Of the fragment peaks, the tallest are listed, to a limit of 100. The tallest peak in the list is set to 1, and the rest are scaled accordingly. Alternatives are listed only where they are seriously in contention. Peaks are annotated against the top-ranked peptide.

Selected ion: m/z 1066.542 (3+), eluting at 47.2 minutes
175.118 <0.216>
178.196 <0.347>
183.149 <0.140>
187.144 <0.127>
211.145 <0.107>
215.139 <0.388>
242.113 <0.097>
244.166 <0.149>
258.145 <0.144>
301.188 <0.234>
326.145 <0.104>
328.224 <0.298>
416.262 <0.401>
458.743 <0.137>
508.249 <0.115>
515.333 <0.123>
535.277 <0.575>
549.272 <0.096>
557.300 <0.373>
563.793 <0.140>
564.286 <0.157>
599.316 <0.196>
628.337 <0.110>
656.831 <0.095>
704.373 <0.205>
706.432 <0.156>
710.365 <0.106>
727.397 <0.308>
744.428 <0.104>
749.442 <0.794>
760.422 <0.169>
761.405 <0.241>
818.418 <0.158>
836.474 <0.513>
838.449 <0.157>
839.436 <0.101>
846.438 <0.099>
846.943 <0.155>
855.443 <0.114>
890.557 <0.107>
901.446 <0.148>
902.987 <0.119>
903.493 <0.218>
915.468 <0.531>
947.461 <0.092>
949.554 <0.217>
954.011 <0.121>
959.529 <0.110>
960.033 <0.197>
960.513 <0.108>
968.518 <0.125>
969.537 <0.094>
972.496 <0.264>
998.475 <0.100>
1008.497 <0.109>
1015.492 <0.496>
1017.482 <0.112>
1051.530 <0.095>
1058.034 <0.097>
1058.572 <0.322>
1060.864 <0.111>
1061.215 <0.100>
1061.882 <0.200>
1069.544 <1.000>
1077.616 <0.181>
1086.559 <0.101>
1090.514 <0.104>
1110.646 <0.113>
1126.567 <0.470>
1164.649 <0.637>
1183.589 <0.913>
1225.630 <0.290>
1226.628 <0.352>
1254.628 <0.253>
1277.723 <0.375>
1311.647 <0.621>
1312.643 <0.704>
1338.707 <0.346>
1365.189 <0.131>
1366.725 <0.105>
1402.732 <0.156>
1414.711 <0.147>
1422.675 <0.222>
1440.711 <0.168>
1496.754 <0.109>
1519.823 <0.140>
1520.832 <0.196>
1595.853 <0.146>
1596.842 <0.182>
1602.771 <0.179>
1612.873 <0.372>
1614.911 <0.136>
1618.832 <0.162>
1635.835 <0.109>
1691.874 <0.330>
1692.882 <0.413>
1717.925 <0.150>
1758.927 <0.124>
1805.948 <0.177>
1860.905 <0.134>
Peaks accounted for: 183.149: internal-PI-CO, 211.145: internal-PI, 244.166: y2, 258.145: b2, 301.188: y3, 508.249: b8^2+, 535.277: y12^2+, 557.300: y6, 563.793: y13^2+, 628.337: b5, 704.373: y7, 727.397: b6, 818.418: y9, 901.446: b7, 915.468: y10, 972.496: y11, 1015.492: b8, 1060.864: precursor-NH3^3+, 1069.544: y12, 1126.567: y13, 1183.589: y14, 1225.630: b10, 1226.628: b10 isotope, 1254.628: y15, 1311.647: y16, 1312.643: b26-NH3^2+, 1338.707: b11, 1422.675: y17-NH3, 1440.711: b29-NH3^2+, 1595.853: b14, 1602.771: y18, 1758.927: b15
Matches:
#1 KELEQVC[+71.0371]NPIISGLYQGAGGPGPGGFGAQGPK - probable, 90%
PTMs: propionamide on C7
Elemental formula: C141H221N39O44S
Theoretical neutral mass: 3196.5975 Da
Matched intensity: 44%
Backbone bonds with an ion: 21 of 31
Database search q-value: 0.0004
Protein match: Heat shock 70 kDa protein 1A (HSPA1A, P0DMV8)
Location: 597-628
Protein's organism: Homo sapiens
Residues the ladder does not order: K1-E2, L3-Q5, P9-I10, S12-L14, G27-Q29, P31-K32

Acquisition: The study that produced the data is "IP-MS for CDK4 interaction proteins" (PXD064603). Organism(s): Homo sapiens. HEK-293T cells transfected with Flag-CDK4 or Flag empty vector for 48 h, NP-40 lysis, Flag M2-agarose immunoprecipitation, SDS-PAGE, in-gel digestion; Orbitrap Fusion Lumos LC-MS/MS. Conditions of this sample: strain: HEK-293T; material: cells; genotype: Flag-CDK4 overexpression; treatment: anti-Flag immunoprecipitation; time: 48 h after transfection; extract: Flag M2-agarose pull-down, SDS-PAGE. The sample was digested using trypsin. Spectra from Orbitrap Fusion Lumos, fragmentation method HCD.